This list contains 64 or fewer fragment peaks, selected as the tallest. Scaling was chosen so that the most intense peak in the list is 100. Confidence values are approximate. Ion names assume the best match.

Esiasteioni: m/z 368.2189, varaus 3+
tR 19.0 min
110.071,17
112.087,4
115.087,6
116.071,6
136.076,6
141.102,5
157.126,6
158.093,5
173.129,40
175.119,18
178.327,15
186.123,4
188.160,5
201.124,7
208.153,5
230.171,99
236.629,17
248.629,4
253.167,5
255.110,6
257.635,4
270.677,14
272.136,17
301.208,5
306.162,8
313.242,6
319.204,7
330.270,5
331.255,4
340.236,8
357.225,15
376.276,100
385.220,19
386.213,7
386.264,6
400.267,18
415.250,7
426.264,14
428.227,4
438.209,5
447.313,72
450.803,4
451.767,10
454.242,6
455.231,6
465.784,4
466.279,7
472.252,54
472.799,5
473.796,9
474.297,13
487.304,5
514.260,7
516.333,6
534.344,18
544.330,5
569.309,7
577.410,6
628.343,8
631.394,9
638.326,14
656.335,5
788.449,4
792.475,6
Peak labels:
112.09,Imm-R-NH3
173.13,a2
201.12,b2
230.17,tag ion
236.63,b4++
272.14,internal RD
357.23,b3
376.28,y1
385.22,internal LRD
447.31,y2
451.77,y6++
454.24,b4-H2O
472.25,b4
516.33,y3-H2O
534.34,y3
569.31,b5
628.34,a6
631.39,y4
638.33,b6-H2O
656.34,b6
Peptide call: SLRDPSAK(+229.16)
Probability correct: 0.99
Other possibilities: nothing close
Elemental formula: C44[13C]4H84N13[15N]O15; Calculated monoisotopic mass: 1101.6345 Da; Intensity explained: 63%; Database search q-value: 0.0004; Organism: Homo sapiens; Order not shown by the fragments: S1-L2

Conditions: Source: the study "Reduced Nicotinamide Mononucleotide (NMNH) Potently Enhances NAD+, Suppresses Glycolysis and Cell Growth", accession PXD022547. The specimen is from Homo sapiens. Sample details: material: cultured cells. The protease used was trypsin. How were the spectra acquired? On Orbitrap Fusion Lumos, using HCD.